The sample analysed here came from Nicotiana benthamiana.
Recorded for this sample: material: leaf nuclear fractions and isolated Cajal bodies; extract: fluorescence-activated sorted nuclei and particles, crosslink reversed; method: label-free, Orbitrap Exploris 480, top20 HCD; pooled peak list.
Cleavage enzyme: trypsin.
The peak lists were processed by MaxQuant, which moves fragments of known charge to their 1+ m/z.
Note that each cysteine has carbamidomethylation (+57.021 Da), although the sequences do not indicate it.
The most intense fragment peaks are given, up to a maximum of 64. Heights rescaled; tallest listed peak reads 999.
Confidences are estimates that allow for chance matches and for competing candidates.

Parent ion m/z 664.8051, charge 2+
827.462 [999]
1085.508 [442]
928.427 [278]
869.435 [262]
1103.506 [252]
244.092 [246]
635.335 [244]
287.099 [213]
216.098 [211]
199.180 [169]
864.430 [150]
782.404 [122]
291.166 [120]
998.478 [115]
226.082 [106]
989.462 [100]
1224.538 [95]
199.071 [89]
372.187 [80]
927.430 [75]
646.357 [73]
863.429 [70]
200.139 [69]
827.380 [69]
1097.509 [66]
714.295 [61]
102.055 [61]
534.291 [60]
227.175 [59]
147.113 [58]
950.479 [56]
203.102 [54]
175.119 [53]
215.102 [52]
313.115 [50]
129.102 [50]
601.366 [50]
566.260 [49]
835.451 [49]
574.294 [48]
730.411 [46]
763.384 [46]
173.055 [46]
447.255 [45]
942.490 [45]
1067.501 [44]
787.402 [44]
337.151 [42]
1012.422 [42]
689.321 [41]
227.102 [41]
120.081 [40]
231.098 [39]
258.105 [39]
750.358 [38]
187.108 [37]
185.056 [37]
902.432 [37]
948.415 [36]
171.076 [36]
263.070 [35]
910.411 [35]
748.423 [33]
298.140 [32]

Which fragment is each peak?
y1 = 147.113, y3 = 291.166, y5 = 447.255, y6 = 534.291, y7 = 635.335, y8 = 782.404, y9 = 869.435, y10 = 998.478, y11 = 1085.508, b2 = 244.092, y1-H2O = 129.102, y11-H2O = 1067.501, b2-H2O = 226.082, b3-H2O = 313.115, a2 = 216.098, imm E = 102.055, imm F = 120.081

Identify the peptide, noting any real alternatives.
1) NESESFTSGVGSK 99%

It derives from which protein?
Zinc finger CCCH domain-containing protein 44-like (LOC104242569, A0A1U7XVA7, Nicotiana sylvestris), residues 24 to 36 (other genes whose proteins hold it: 1).

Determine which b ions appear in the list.
b2.